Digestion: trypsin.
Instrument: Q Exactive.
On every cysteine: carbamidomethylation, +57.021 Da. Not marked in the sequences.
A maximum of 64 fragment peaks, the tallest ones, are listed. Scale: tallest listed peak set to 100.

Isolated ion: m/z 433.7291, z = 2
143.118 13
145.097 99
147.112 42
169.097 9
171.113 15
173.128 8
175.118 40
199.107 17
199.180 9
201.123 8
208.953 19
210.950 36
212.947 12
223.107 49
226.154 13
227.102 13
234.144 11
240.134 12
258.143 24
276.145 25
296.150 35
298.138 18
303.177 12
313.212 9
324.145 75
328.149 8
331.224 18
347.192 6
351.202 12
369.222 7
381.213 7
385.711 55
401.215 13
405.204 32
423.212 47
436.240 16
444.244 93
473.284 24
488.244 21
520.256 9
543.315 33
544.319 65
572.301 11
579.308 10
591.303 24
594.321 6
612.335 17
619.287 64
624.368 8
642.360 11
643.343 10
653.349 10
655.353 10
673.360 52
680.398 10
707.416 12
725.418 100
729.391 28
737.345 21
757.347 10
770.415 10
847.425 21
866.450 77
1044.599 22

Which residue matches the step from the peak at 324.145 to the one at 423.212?
Gap 99.067: valine (V), residue mass 99.068.

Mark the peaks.
147.112 -> y1, 258.143 -> y2-H2O, 298.138 -> internal PAE, 324.145 -> b2, 347.192 -> y3, 405.204 -> b3-H2O, 423.212 -> b3, 444.244 -> y4, 543.315 -> y5, 591.303 -> b5, 729.391 -> y6, 866.450 -> p

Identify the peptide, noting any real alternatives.
HWVPAEK
Confidence: 99%

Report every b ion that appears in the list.
b2, b3 and b5.

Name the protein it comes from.
Dysferlin (DYSF, O75923), residues 1026 to 1032.

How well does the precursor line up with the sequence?
Against the calculated m/z of 433.7296, the error is -1.1 ppm.

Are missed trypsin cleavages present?
There are none.